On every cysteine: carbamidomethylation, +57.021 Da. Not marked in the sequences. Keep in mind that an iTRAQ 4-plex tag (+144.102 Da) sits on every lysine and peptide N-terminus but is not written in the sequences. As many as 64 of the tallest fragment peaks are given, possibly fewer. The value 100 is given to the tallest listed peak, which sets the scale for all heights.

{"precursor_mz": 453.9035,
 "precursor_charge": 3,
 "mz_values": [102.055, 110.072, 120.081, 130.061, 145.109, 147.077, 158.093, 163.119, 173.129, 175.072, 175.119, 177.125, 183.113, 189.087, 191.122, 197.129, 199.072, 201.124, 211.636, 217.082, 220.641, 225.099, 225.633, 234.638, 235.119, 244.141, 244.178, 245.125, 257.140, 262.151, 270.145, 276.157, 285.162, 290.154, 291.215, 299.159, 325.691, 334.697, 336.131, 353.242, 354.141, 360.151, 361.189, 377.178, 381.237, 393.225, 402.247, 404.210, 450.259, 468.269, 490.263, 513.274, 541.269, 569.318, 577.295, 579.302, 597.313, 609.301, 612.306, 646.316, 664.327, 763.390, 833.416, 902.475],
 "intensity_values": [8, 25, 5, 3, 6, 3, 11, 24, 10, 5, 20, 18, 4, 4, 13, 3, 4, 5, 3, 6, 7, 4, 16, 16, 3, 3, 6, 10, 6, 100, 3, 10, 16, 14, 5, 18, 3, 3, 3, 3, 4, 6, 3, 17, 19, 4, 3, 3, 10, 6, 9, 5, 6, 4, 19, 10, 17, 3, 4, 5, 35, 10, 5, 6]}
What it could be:
1. VHSEVSSLDSR - high
Chemical formula: C53[13C]3H94N17[15N]O21 | Cleavages seen: 10 of 10 | Organism: Mus musculus | Residues the ladder does not order: none
What each peak is: imm. E (102.06), imm. H (110.07), intact tag (145.11), int(SS-CO) (147.08), y1-NH3 (158.09), int(SL-CO) (173.13), int(SS) (175.07), y1 (175.12), int(SL-H2O) (183.11), int(SE-CO) (189.09), b2++ (191.12), int(SE-H2O) (199.07), int(SL) (201.12), int(SE) (217.08), int(HS) (225.10), b3-H2O++ (225.63), b3++ (234.64), y2-H2O (244.14), b1 (244.18), y2-NH3 (245.13), y2 (262.15), b4-H2O++ (290.15), b4++ (299.16), int(HSE-H2O) (336.13), a2 (353.24), int(HSE) (354.14), y3-NH3 (360.15), y3 (377.18), b2 (381.24), b3-H2O (450.26), b3 (468.27), y4 (490.26), a4 (569.32), y5 (577.30), b4-H2O (579.30), b4 (597.31), y6-H2O (646.32), y6 (664.33), y7 (763.39)

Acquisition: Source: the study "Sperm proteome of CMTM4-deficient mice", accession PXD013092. The sample was prepared from Mus musculus. The sample: material: sperm; itraq mix: Cmtm4 knockout and wild type. The digesting enzyme was trypsin. The instrument was Q Exactive.